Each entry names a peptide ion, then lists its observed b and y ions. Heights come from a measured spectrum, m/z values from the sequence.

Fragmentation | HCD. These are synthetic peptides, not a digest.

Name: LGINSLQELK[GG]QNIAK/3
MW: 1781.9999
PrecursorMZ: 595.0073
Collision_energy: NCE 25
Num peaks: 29
147.113 8 y1
171.113 15 b2
218.150 13 y2
284.197 8 b3
331.234 3 y3
398.240 7 b4
408.240 6 y6(2+)
445.277 8 y4
464.782 8 y7(2+)
485.272 6 b5
529.304 6 y8(2+)
573.336 20 y5
593.333 10 y9(2+)
605.843 2 b10(2+)
649.875 13 y10(2+)
693.391 30 y11(2+)
726.414 4 b7
726.894 2 b12(2+)
750.412 82 y12(2+)
783.436 2 b13(2+)
806.954 36 y13(2+)
815.473 21 y6
818.954 2 b14(2+)
835.465 100 y14(2+)
855.457 9 b8
928.557 8 y7
968.541 3 b9
1057.600 10 y8
1185.659 7 y9

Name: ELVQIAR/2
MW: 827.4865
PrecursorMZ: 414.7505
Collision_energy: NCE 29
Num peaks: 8
175.119 23 y1
243.134 26 b2
246.156 38 y2
293.687 8 y5(2+)
359.240 60 y3
487.299 100 y4
586.367 77 y5
699.451 3 y6

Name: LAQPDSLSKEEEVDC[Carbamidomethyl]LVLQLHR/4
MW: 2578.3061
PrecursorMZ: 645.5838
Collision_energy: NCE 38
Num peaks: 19
175.119 39 y1
185.128 22 b2
312.178 23 y2
313.187 13 b3
333.706 8 y5(2+)
383.240 4 y6(2+)
385.210 2 y9(3+)
425.262 29 y3
553.320 49 y4
666.405 100 y5
765.473 68 y6
878.557 23 y7
1038.588 17 y8
1085.544 2 y18(2+)
1134.575 2 b20(2+)
1153.615 21 y9
1252.683 5 y10
1381.726 2 y11
1639.811 2 y13

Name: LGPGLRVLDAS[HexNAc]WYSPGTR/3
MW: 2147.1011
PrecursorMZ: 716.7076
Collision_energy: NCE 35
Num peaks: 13
171.113 2 b2
175.119 17 y1
325.187 4 b4
333.188 3 y3
430.241 34 y4
438.271 3 b5
517.273 30 y5
594.372 5 b6
680.336 33 y6
866.416 15 y7
908.467 10 b15(2+)
921.552 100 b9
992.589 4 b10

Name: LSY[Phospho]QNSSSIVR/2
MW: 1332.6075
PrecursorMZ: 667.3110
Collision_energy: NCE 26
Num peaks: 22
175.119 36 y1
201.123 29 b2
274.187 33 y2
387.271 14 y3
444.153 27 b3
445.738 3 y8(2+)
474.303 31 y4
561.336 53 y5
567.253 20 y9(2+)
572.212 29 b4
610.769 90 y10(2+)
648.367 68 y6
686.255 17 b5
762.410 100 y7
773.287 6 b6
860.319 2 b7
890.469 61 y8
947.351 4 b8
1060.435 3 b9
1133.499 63 y9
1159.503 6 b10
1220.531 23 y10